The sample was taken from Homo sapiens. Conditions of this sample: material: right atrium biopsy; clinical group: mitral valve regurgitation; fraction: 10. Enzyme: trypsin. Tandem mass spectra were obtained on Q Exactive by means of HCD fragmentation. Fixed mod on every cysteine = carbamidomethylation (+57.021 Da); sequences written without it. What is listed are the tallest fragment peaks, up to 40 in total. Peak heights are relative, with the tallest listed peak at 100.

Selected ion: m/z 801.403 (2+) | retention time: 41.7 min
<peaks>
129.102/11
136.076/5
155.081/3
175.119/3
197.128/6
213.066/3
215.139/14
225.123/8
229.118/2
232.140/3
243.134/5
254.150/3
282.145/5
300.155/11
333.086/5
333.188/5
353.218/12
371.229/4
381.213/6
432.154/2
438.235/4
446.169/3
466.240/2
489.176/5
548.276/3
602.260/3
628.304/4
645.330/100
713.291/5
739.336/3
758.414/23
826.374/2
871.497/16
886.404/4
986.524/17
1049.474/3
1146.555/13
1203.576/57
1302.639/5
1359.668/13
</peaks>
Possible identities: {"EIGVGCDLLPSQTGR": 0.99}
Modified residues: only the fixed ones
Elemental formula: C66H112N20O24S
Calculated monoisotopic mass: 1600.7879 Da
Cleavages seen: 12 of 14
Source protein: Myocardial zonula adherens protein (MYZAP, P0CAP1)
Observed mass: 1600.791 Da
Order not fixed by the main ion series: E1-I2, S11-Q12
Ion assignments: y6 (645.330); y11 (1203.576); y7 (758.414); y9 (986.524); y8 (871.497); a2 (215.139); y13 (1359.668); y10 (1146.555); b3 (300.155); b2-18 (225.123); b4-18 (381.213); b3-18 (282.145); b7-18 (713.291); internal GCD (333.086); b2 (243.134); y3 (333.188); y12 (1302.639); b5-18 (438.235); y6-17 (628.304); y5 (548.276); y1 (175.119); y2 (232.140); internal GCDL (446.169); internal VGCD (432.154); b8-18 (826.374); internal DL (229.118)